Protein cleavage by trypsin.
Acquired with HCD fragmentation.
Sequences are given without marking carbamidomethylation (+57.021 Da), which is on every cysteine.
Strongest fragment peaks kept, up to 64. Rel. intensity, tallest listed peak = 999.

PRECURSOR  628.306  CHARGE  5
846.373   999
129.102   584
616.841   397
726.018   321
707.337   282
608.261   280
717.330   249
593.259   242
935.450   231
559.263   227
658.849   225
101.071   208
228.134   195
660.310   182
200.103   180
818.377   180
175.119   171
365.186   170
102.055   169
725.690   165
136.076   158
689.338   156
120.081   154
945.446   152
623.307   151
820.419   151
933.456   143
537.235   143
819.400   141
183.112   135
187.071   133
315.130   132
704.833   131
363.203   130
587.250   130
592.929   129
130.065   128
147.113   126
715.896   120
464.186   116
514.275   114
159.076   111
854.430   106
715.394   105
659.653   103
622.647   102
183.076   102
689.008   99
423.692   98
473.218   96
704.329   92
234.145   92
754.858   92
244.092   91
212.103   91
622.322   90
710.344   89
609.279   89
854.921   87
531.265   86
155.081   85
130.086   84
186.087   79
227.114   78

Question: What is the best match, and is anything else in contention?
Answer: {"SRWETGEVQAQSAAKTPSCKDIVAGDMSK": "99%"}

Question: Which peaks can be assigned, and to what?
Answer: y1 = 147.11; y2 = 234.15; y3 = 365.19; y5 = 537.24; y7 = 707.34; y8 = 820.42; y9 = 935.45; y13++ = 704.33; y14++ = 754.86; y16++ = 854.43; y18++ = 933.46; y18+++ = 622.65; y20+++ = 689.01; b4 = 559.26; b5 = 660.31; b6 = 717.33; b7 = 846.37; b7++ = 423.69; b8 = 945.45; b8++ = 473.22; y1-H2O = 129.10; y1-NH3 = 130.09; y7-H2O = 689.34; b2-NH3 = 227.11; a4 = 531.27; a7 = 818.38; int. TG = 159.08; int. GE = 187.07; int. QA = 200.10; int. VQ = 228.13; int. AGD = 244.09; imm Q = 101.07; imm E = 102.06; y13++ iso1 = 704.83

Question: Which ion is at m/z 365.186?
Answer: It is y3 at m/z 365.186: the last 3 residues (MSK), charge 1+.

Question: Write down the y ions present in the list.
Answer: y1, y2, y3, y5, y7, y8, y9, y13, y14, y16, y18 and y20.

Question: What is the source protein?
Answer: Lymphocyte-specific protein 1 (LSP1, P33241), residues 265 to 293.